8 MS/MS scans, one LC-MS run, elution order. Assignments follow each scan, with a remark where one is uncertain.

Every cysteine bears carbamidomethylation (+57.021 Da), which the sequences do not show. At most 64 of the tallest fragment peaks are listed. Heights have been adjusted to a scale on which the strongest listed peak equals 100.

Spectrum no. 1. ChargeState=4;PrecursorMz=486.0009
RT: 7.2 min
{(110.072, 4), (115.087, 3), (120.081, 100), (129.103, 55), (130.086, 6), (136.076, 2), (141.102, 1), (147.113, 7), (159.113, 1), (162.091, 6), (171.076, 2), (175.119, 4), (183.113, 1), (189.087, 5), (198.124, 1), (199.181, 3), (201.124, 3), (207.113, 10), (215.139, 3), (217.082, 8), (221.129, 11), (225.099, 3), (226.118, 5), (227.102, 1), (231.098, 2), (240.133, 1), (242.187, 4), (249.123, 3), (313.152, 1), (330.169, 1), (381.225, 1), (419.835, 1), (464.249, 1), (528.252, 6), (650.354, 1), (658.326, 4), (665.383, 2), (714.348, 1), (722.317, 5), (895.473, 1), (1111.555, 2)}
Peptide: no confident match

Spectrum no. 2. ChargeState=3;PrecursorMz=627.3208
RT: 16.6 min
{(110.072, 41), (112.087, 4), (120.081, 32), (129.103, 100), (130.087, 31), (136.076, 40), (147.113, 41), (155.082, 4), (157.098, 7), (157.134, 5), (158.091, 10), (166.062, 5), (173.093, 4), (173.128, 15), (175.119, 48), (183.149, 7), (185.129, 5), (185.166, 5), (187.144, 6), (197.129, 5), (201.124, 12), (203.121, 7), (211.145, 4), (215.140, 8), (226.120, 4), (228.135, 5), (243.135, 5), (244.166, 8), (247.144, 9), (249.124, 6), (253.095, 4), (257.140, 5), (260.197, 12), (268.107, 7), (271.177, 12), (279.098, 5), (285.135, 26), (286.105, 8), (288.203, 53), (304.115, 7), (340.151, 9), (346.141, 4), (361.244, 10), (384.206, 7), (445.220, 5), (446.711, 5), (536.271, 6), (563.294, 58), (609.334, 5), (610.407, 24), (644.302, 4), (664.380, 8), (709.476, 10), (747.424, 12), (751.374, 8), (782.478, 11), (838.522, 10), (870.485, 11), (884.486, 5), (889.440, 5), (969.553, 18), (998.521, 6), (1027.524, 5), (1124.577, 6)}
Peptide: no confident match

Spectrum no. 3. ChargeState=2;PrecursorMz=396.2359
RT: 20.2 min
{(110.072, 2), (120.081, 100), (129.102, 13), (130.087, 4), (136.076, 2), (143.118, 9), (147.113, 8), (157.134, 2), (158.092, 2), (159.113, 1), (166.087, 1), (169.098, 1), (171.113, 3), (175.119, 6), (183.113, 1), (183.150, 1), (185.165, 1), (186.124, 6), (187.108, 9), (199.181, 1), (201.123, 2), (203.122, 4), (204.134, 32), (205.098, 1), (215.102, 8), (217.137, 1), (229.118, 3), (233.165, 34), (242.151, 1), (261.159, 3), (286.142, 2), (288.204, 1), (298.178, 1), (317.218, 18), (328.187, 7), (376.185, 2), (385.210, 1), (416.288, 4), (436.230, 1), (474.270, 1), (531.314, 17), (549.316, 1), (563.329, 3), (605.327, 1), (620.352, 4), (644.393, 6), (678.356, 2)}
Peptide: FIDVIGK - 95%
Intensity explained: 86%
Assigned peaks: {"120.08": "immonium F", "129.10": "y1-H2O", "130.09": "y1-NH3", "143.12": "int(IG-CO)", "147.11": "y1", "171.11": "int(IG)", "186.12": "y2-H2O", "187.11": "y2-NH3", "201.12": "int(ID-CO)", "204.13": "y2", "215.10": "int(DV)", "229.12": "int(ID)", "233.17": "a2", "261.16": "b2", "317.22": "y3", "328.19": "int(IDV)", "376.19": "b3", "385.21": "int(DVIG)", "416.29": "y4", "531.31": "y5", "644.39": "y6"}

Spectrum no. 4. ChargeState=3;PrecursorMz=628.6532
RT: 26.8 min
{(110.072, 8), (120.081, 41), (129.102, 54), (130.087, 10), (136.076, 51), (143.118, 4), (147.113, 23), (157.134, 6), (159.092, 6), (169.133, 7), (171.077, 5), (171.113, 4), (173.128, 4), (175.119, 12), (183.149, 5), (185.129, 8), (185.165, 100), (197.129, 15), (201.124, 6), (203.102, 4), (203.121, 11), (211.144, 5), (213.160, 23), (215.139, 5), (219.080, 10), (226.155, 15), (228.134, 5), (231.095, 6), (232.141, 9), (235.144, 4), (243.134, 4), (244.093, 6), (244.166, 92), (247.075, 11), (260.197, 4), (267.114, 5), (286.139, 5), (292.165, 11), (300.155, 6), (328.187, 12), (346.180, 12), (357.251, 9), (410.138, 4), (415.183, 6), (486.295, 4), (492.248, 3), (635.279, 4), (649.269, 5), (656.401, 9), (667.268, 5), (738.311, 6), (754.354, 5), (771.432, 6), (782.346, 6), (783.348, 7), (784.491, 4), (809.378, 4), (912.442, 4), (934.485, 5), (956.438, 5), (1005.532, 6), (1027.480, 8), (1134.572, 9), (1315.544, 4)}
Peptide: not identified

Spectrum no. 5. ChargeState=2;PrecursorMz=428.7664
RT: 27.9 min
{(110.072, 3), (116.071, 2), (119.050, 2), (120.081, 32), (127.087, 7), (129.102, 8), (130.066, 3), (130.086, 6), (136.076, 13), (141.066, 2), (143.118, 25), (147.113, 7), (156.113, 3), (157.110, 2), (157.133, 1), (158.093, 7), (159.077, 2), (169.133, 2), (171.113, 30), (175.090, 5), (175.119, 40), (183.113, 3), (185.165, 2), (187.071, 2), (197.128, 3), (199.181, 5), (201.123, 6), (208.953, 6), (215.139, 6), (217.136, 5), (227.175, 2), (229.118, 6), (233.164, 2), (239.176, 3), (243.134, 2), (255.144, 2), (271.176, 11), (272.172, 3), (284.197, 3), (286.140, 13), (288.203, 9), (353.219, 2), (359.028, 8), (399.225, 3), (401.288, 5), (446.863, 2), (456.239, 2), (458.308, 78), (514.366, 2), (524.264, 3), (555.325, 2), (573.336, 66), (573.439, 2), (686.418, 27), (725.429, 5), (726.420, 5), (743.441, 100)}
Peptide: LGLDGLLR - 99%
Intensity explained: 74%
Assigned peaks: {"143.12": "a2", "157.11": "y1-H2O", "158.09": "y1-NH3", "171.11": "b2", "175.12": "y1", "199.18": "int(LL-CO)", "201.12": "int(LD-CO)", "227.18": "int(LL)", "229.12": "int(LD)", "271.18": "y2-NH3", "284.20": "b3", "286.14": "int(GLD)", "288.20": "y2", "399.23": "b4", "401.29": "y3", "458.31": "y4", "555.33": "y5-H2O", "573.34": "y5", "686.42": "y6", "725.43": "y7-H2O", "726.42": "y7-NH3", "743.44": "y7"}

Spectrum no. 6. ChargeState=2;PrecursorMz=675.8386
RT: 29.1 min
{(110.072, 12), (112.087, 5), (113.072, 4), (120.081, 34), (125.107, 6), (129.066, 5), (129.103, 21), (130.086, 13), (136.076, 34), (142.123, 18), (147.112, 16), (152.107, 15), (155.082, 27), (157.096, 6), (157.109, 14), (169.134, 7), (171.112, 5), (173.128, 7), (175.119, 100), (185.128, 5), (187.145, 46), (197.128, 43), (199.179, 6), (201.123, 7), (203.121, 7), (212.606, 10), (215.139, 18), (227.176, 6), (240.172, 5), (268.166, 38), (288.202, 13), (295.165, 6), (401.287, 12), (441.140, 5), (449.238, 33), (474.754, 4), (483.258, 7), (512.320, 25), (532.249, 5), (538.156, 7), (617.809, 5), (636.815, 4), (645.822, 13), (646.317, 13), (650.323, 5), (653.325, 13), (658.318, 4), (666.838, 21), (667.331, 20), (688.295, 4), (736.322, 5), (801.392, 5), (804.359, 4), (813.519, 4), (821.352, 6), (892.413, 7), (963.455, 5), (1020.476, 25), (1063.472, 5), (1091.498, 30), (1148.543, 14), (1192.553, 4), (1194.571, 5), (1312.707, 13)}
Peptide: no confident match

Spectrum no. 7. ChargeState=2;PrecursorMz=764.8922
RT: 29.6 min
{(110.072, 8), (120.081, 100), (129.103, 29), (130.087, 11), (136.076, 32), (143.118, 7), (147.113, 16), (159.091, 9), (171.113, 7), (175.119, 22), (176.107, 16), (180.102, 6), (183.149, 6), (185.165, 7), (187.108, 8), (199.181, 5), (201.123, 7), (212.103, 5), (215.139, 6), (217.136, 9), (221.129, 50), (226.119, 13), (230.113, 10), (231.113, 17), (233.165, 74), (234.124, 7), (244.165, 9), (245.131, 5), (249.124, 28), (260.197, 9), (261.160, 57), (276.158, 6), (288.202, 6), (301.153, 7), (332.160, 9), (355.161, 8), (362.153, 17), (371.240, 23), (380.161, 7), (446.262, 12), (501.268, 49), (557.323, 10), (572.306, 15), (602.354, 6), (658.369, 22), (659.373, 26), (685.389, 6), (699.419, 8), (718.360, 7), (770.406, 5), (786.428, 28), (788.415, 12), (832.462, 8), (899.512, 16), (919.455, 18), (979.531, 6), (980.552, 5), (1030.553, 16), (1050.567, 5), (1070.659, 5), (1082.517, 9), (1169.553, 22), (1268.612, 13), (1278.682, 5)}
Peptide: no peptide assigned

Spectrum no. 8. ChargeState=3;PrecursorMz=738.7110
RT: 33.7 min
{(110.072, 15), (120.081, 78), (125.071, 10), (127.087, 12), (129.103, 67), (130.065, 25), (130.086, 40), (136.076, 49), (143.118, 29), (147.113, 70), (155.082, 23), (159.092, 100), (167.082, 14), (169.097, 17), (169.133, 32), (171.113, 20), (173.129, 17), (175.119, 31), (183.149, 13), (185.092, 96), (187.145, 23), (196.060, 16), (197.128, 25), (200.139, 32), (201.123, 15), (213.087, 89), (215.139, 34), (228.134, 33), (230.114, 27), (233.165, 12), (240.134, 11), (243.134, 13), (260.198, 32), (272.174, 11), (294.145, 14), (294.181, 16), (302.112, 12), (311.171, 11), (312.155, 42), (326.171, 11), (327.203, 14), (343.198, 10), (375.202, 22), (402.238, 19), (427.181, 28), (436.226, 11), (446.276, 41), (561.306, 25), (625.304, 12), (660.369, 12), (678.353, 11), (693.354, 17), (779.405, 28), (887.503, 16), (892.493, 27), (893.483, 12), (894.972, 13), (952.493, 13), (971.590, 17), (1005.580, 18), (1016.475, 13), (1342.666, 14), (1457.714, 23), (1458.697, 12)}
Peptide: DPVDYGRPANEVNLVEWLK - 80%
Assigned peaks: {"129.10": "y1-H2O", "130.09": "y1-NH3", "136.08": "immonium Y", "147.11": "y1", "159.09": "immonium W", "185.09": "a2", "213.09": "b2", "260.20": "y2", "294.15": "b3-H2O", "312.16": "b3", "327.20": "int(VNL)", "427.18": "b4", "446.28": "y3"}

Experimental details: Digestion of the proteins employed trypsin. Measurements were performed with Q Exactive as the instrument.